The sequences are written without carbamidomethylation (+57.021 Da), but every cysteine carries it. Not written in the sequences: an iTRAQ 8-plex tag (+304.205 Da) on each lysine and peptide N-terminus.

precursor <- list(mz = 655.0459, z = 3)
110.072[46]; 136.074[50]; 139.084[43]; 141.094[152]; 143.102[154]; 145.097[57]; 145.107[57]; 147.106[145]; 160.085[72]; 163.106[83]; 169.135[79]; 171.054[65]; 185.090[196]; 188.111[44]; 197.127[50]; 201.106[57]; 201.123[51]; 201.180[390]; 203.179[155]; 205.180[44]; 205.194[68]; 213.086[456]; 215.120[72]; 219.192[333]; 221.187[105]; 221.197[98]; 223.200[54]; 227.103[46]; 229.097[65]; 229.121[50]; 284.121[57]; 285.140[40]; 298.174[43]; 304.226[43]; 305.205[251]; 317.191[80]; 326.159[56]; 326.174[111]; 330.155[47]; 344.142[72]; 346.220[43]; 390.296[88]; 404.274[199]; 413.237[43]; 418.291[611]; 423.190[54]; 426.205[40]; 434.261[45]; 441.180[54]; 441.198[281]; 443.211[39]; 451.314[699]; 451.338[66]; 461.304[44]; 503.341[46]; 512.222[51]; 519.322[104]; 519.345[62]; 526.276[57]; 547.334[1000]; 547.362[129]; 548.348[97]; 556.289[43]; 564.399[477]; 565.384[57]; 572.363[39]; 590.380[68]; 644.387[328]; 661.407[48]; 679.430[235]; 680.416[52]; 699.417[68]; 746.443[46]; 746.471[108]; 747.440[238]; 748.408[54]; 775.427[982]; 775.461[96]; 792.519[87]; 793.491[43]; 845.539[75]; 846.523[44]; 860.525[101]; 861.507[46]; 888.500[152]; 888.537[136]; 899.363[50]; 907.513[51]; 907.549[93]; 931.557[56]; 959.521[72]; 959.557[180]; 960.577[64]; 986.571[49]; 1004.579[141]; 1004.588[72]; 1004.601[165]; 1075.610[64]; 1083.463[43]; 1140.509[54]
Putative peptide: LEPMIAPDLDLK 0.99
Modified residues: only the fixed ones
Elemental formula: C75[13C]14H151N19[15N]2O25S
Error: -8.3 ppm
Share of listed intensity explained: 50%
Organism: Mus musculus
Observed mass: 1962.116 Da
Peak annotations: {"451.314": "y1 +K", "564.399": "y2 +L", "679.430": "y3 +D", "792.519": "y4 +L", "907.549": "y5 +D", "1004.588": "y6 +P", "1075.610": "y7 +A", "418.291": "b1 +L", "547.334": "b2 +E", "644.387": "b3 +P", "775.427": "b4 +M", "888.500": "b5 +I", "959.557": "b6 +A", "547.362": "y2-NH3", "661.407": "y3-H2O", "986.571": "y6-H2O", "390.296": "a1", "519.345": "a2", "931.557": "a6", "185.090": "int PD-CO", "201.106": "int PM-CO", "213.086": "int PD", "227.103": "int EP", "229.097": "int PM", "284.121": "int APD", "344.142": "int DLD"}

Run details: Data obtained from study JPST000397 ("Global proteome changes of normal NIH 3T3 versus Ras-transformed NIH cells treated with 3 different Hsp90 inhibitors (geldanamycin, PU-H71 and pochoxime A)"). The sample is from Mus musculus. Conditions of this sample: material: cultured fibroblast cells; time: 24 h treatment; medium: DMEM with 10% fetal bovine serum; mixed in run: normal NIH-3T3 and Ras-transformed NIH-3T3 cells treated with vehicle (DMSO), geldanamycin, PU-H71 or pochoxime A. The sample was digested using trypsin. Acquired on TripleTOF 5600.